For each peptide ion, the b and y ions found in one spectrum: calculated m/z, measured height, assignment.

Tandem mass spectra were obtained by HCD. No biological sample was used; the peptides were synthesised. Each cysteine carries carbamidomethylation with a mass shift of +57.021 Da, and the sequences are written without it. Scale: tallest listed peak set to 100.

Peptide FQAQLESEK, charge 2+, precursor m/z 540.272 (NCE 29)
804.4098 / 100% "y7"
276.1343 / 68% "b2"
363.1874 / 23% "y3"
605.3141 / 17% "y5"
492.2300 / 14% "y4"
733.3727 / 13% "y6"
347.1714 / 11% "b3"
147.1128 / 6% "y1"
932.4683 / 6% "y8"
466.7378 / 4% "y8++"
475.2299 / 2% "b4"
717.3566 / 1% "b6"
588.3140 / 1% "b5"
367.1900 / 1% "y6++"
402.7085 / 1% "y7++"

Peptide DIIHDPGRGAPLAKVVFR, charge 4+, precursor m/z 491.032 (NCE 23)
456.6139 / 100% "y13+++"
578.3372 / 27% "y16+++"
594.2882 / 25% "b5"
540.6425 / 22% "y15+++"
229.1183 / 5% "b2"
520.3242 / 4% "y4"
494.9562 / 4% "y14+++"
657.3517 / 4% "b13++"
421.2558 / 3% "y3"
514.2913 / 2% "b15+++"
621.8331 / 2% "b12++"
479.2613 / 2% "b4"
324.7132 / 2% "y5++"
721.3992 / 1% "b14++"
260.6657 / 1% "y4++"
342.2024 / 1% "b3"
322.1874 / 1% "y2"
481.2685 / 1% "b14+++"
684.4172 / 1% "y13++"
516.7647 / 1% "b10++"
360.2318 / 1% "y6++"
741.9306 / 1% "y14++"
547.3141 / 1% "b16+++"
175.1190 / 1% "y1"
648.4191 / 1% "y5"
452.7354 / 1% "b8++"
529.3295 / 1% "y10++"

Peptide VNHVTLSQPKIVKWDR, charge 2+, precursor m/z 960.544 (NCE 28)
351.1775 / 100% "b3"
1041.6204 / 98% "y8"
1470.8428 / 91% "y12"
853.9886 / 73% "y14++"
1256.7109 / 68% "y10"
450.2459 / 68% "b4"
175.1190 / 43% "y1"
1369.7950 / 28% "y11"
785.4592 / 28% "y13++"
1169.6790 / 25% "y9"
664.3777 / 24% "b6"
911.0101 / 24% "y15++"
879.4683 / 24% "b8"
551.2936 / 24% "b5"
1569.9111 / 18% "y13"
703.3886 / 17% "y5"
604.3202 / 16% "y4"
1745.9697 / 13% "b15"
476.2252 / 12% "y3"
735.9250 / 11% "y12++"
751.4097 / 10% "b7"
1316.7686 / 9% "b12"
1217.7001 / 8% "b11"
816.4727 / 8% "y6"
1444.8634 / 8% "b13"
290.1459 / 6% "y2"

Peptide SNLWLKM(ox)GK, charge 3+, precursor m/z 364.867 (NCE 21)
446.2597 / 100% "y7++"
503.2811 / 88% "y8++"
389.7177 / 39% "y6++"
592.3487 / 28% "y5"
202.0822 / 26% "b2"
296.6780 / 23% "y5++"
778.4280 / 16% "y6"
479.2646 / 13% "y4"
351.1697 / 12% "y3"
147.1128 / 8% "y1"
240.1360 / 7% "y4++"
315.1663 / 4% "b3"
204.1343 / 2% "y2"